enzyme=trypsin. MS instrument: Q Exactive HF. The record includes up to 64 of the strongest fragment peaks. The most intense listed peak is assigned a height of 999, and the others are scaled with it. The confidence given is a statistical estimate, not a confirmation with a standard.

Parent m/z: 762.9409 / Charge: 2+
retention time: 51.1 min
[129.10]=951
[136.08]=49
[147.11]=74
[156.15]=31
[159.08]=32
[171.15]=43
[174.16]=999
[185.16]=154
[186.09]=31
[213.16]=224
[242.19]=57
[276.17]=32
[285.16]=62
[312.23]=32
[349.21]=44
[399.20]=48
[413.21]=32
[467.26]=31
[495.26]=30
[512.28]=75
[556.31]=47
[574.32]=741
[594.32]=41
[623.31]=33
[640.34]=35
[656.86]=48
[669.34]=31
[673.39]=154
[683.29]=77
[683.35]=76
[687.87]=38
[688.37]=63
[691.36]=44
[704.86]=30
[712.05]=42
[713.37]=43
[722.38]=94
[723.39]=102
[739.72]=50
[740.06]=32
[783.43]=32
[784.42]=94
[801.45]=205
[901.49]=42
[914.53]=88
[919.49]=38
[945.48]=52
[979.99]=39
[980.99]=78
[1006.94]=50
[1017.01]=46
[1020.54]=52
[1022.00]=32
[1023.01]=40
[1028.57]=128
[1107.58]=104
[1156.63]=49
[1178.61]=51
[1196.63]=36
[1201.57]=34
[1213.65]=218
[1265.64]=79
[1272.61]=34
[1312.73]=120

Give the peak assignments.
147.11 -> y1 +K; 349.21 -> y3 +TT; 574.32 -> y6 +PGA; 673.39 -> y7 +V; 801.45 -> y8 +Q; 914.53 -> y9 +I; 1028.57 -> y10 +N; 1156.63 -> y11 +Q; 1213.65 -> y12 +G; 1312.73 -> y13 +V; 656.86 -> y13^2+; 213.16 -> b2 +IV; 312.23 -> b3 +V; 129.10 -> y1-H2O; 556.31 -> y6-H2O; 783.43 -> y8-H2O; 784.42 -> y8-NH3; 1196.63 -> y12-NH3; 594.32 -> b6-NH3; 185.16 -> a2; 285.16 -> internal VGQ; 399.20 -> internal VGQN; 413.21 -> internal GQNI

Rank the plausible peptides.
IVVGQNIQVPGATTK [99%]

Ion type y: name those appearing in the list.
y1, y3, y6, y7, y8, y9, y10, y11, y12 and y13.

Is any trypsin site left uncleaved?
No missed cleavages.